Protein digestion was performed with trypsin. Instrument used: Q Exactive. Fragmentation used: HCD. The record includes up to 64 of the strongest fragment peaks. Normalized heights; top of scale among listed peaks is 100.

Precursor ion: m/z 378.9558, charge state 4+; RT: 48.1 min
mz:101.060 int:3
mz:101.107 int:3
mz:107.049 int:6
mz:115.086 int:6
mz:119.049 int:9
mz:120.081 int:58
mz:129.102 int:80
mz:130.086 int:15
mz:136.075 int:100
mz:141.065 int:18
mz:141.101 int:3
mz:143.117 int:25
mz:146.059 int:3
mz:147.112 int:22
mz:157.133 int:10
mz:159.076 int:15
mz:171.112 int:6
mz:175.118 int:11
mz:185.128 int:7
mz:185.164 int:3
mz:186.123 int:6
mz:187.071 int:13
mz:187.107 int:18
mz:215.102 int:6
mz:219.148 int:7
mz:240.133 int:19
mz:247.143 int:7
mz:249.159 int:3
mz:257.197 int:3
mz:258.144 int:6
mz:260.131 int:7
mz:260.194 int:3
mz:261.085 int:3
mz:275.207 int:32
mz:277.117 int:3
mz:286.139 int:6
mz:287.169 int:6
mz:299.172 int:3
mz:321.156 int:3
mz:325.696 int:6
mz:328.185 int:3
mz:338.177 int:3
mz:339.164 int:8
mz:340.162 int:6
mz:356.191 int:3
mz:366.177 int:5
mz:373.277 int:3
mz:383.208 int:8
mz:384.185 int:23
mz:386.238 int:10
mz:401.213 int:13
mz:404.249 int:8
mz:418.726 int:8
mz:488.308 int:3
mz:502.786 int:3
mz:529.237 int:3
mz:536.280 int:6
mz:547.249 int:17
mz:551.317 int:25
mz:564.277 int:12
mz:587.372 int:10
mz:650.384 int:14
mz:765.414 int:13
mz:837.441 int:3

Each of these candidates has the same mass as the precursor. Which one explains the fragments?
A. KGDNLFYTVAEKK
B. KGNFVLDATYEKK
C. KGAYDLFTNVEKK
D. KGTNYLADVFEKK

Option: D; peptide: KGTNYLADVFEKK. Matched b and y ions: 5 for A, 5 for B, 4 for C and 13 for D.

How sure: almost certain
Annotated peaks: 101.107 [a1+] | 120.081 [immonium F] | 129.102 [y1-H2O+] | 130.086 [y1-NH3+] | 136.075 [immonium Y] | 141.065 [int(GT-H2O)] | 147.112 [y1+] | 157.133 [int(LA-CO)] | 159.076 [int(GT)] | 185.128 [int(LA)] | 186.123 [b2+] | 187.071 [int(AD)] | 187.107 [int(DV-CO)] | 215.102 [int(DV)] | 219.148 [int(VF-CO)] | 240.133 [int(EK-H2O)] | 247.143 [int(VF)] | 257.197 [y2-H2O+] | 258.144 [int(EK)] | 275.207 [y2+] | 277.117 [int(FE)] | 286.139 [int(ADV)] | 287.169 [b3+] | 325.696 [y5++] | 383.208 [y6++] | 384.185 [b4-NH3+] | 386.238 [y3-H2O+] | 401.213 [b4+] | 404.249 [y3+] | 418.726 [y7++] | 536.280 [a5+] | 547.249 [b5-NH3+] | 551.317 [y4+] | 564.277 [b5+] | 650.384 [y5+] | 765.414 [y6+]